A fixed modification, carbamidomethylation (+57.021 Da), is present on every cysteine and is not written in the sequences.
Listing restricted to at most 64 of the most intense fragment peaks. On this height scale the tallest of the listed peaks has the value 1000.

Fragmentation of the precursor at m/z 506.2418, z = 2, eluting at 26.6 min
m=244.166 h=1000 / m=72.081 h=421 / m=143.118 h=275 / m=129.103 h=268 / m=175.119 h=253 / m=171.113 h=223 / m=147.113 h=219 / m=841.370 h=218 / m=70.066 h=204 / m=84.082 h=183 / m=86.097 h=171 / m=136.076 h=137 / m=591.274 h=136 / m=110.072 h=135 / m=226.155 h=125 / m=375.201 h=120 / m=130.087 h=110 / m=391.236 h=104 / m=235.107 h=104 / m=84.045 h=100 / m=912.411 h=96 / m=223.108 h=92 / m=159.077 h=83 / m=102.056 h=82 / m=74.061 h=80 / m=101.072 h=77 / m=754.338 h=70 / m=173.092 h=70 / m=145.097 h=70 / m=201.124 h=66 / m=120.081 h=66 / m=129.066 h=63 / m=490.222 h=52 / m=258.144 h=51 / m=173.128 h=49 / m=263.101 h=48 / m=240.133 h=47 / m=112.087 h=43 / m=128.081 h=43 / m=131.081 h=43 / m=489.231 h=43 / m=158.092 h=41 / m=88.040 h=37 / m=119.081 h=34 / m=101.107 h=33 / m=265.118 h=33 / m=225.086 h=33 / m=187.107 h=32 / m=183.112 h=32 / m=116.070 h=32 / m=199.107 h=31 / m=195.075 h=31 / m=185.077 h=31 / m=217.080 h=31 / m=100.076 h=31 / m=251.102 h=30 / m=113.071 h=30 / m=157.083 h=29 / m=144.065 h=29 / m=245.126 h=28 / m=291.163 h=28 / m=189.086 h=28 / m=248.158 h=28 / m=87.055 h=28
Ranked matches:
- VASYTDAER [confident]
Modifications: none; Formula: C42H66N12O17; Calculated monoisotopic mass: 1010.4669 Da; Mass error: +2.1 ppm; Matched intensity: 38%; Cleavages seen: 7 of 8; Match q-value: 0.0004; Peptide ends: one end was not made by the enzyme; Order not shown by the fragments: A7-E8
Peak labels:
| m/z | ion |
|---|---|
| 72.081 | imm(V) |
| 74.061 | imm(T) |
| 84.045 | imm(E-H2O) |
| 88.040 | imm(D) |
| 102.056 | imm(E) |
| 112.087 | imm(R-NH3) |
| 136.076 | imm(Y) |
| 143.118 | a2 |
| 158.092 | y1-NH3 |
| 171.113 | b2 |
| 175.119 | y1 |
| 240.133 | b3-H2O |
| 258.144 | b3 |
| 375.201 | y3 |
| 490.222 | y4 |
| 591.274 | y5 |
| 754.338 | y6 |
| 841.370 | y7 |
| 912.411 | y8 |

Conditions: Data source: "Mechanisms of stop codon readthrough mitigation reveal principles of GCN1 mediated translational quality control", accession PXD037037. Organisms in this study: Caenorhabditis elegans and Homo sapiens. Digestion enzyme: trypsin. Acquisition details: instrument Q Exactive HF, fragmentation HCD.